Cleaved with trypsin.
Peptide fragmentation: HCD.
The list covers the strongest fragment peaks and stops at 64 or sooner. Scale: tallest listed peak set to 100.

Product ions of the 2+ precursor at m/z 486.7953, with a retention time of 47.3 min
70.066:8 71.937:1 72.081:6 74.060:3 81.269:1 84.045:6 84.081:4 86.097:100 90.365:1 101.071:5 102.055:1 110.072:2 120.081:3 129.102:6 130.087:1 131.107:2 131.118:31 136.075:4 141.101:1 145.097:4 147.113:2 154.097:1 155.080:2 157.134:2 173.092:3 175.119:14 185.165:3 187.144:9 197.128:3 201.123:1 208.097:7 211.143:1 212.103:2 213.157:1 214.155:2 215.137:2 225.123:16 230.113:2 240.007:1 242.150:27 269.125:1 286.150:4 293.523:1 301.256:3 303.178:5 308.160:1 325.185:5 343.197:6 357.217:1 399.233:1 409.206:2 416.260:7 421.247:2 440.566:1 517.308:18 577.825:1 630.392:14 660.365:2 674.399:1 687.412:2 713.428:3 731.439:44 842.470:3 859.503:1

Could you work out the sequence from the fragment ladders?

The precursor's neutral mass is 971.576 Da, given m/z 486.7953 and charge 2+.

y series, read from the C-terminus, starting from water plus a proton (19.018):
y1 175.119: +156.101 = R
y2 303.178: +128.059 = Q
y3 416.260: +113.082 = L/I
y4 517.308: +101.048 = T
y5 630.392: +113.084 = L/I
y6 731.439: +101.047 = T
y7 859.503: +128.064 = Q
From the end of the y ladder to the whole peptide (MH+): 113.08 = L/I

b ions: N-terminus first, starting mass one proton (1.007):
b2 242.150: +241.143 = perhaps L/I + Q (order unknown)
b3 343.197: +101.047 = T

The assignment is LQTLTLQR, and calculation gives its mass as 971.576 Da. The masses do not tell L from I, so that choice is not read from the ladders.

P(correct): 0.99
Fragment assignments: {"y1": 175.119, "y2": 303.178, "y3": 416.260, "y4": 517.308, "y5": 630.392, "y6": 731.439, "y7": 859.503, "b2": 242.150, "b3": 343.197, "y2-NH3": 286.150, "y3-NH3": 399.233, "y6-H2O": 713.428, "y6-H2O²⁺": 357.217, "y7-NH3": 842.470, "y7-H2O²⁺": 421.247, "b2-NH3": 225.123, "b3-H2O": 325.185, "a2": 214.155, "int TL-CO": 187.144, "int TL-H2O": 197.128, "int QT-H2O": 212.103, "int TL": 215.137, "int QT": 230.113, "imm. T": 74.060, "imm. Q-NH3": 84.045, "imm. L/I": 86.097, "imm. Q": 101.071}